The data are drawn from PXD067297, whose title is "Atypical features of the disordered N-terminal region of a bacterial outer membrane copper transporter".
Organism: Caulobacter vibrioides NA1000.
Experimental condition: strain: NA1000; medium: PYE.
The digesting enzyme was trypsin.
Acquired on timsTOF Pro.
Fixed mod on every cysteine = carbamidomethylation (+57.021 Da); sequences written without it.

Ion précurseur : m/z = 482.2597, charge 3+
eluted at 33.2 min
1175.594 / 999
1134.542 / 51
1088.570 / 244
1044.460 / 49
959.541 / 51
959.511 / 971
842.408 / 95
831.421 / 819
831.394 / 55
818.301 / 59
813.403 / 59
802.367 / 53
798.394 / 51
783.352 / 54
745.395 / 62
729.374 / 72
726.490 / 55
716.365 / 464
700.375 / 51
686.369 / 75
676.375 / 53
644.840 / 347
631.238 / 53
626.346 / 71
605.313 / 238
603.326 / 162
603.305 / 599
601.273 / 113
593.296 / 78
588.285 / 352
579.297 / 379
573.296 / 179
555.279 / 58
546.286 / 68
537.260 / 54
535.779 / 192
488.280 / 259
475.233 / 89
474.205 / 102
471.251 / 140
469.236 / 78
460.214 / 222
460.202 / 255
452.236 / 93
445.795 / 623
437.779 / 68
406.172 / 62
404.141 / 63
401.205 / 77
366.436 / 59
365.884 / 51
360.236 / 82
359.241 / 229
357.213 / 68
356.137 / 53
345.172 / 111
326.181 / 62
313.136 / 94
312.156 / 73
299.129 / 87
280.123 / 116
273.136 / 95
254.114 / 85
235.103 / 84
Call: GVLSEKDIDEALR
Match confidence: 99%
Mods: none
Molecular formula: C61H105N17O23
Calculated monoisotopic mass: 1443.7569 Da
Error: +0.2 ppm
Explained intensity: 52%
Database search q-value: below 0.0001
Protein: Signal recognition particle protein (srp, A0A0H3CCF4)
Residues: 20-32
Protein's organism: Caulobacter vibrioides
Stretches of unproven order: G1-V2, L12-R13
Labelled peaks: {"357.213": "b4", "359.241": "y3", "460.202": "internal-SEKD", "471.251": "y4-NH3", "488.280": "y4", "535.779": "y9-H2O^2", "579.297": "b11^2", "603.305": "y5", "644.840": "y11^2", "729.374": "b7", "813.403": "y7-H2O", "831.421": "y7", "959.511": "y8", "1088.570": "y9", "1175.594": "y10"}